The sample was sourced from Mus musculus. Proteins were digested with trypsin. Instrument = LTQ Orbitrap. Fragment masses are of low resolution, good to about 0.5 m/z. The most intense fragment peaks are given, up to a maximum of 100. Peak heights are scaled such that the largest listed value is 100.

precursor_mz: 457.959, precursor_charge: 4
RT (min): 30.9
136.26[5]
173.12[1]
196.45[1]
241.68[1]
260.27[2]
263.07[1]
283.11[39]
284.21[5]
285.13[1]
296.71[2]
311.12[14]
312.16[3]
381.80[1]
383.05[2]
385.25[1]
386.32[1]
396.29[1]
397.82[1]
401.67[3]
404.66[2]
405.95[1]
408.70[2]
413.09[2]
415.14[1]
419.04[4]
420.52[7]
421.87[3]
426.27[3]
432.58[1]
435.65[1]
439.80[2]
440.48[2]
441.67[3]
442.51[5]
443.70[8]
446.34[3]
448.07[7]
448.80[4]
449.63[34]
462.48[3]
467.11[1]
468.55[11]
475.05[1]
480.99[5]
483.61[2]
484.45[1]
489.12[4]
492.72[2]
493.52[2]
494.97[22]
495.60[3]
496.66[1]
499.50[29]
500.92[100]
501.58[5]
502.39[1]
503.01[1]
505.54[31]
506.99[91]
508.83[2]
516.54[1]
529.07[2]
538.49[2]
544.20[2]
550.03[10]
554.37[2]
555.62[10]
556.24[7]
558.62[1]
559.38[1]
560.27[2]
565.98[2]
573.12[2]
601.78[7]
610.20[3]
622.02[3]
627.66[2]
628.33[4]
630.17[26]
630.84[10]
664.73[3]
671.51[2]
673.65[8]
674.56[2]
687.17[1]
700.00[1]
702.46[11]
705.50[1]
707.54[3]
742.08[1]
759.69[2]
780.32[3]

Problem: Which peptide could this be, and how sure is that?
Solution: YFDGSGGNNHAVEHYR(+6)
Confidence: 99%

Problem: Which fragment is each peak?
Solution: 630.17 (y_11++) | 449.63 (y_12+++) | 702.46 (y_13++) | 468.55 (y_13+++) | 506.99 (y_14+++) | 311.12 (b_2) | 426.27 (b_3) | 283.11 (a_2)

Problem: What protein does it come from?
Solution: Ubiquitin carboxyl-terminal hydrolase 5 (Usp5, P56399), residues 223 to 238.